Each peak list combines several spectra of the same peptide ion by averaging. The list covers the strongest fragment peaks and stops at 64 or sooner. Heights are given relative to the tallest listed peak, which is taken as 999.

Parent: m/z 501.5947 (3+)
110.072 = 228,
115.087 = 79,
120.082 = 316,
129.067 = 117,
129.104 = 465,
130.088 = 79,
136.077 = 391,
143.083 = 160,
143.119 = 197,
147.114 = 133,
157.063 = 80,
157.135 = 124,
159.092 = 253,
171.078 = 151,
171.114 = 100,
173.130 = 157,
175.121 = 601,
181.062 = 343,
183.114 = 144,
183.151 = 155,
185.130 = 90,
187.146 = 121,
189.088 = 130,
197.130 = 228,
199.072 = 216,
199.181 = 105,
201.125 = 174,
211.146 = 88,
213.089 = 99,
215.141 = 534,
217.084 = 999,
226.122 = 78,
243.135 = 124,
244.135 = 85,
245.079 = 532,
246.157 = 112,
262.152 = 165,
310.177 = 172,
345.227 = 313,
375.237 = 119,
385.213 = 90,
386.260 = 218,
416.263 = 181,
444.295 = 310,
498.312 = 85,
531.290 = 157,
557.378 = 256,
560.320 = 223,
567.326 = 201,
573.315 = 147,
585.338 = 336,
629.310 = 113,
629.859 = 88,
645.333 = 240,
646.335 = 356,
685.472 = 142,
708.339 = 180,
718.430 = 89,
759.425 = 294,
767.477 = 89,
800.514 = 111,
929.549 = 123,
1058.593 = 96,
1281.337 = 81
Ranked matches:
- DELSEEDKLVVAR [very strong, 99%]
Calculated monoisotopic mass: 1501.7624 Da; Share of listed intensity explained: 30%; Cleavages seen: 11 of 12; Source protein: ATP synthase subunit beta (atpD, P0ABB4); Protein positions: 381-393; Residues the ladder does not order: D1-E2
Peaks accounted for: 217.084 -> a2+; 175.121 -> y1+; 245.079 -> b2+; 345.227 -> y3+; 444.295 -> y4+; 557.378 -> y5+; 573.315 -> y10++; 685.472 -> y6+; 929.549 -> y8+; 629.310 -> b11++; 246.157 -> y2+; 800.514 -> y7+; 1058.593 -> y9+; 629.859 -> y11++

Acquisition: Species sampled: Escherichia coli. Tandem mass spectra were obtained by HCD.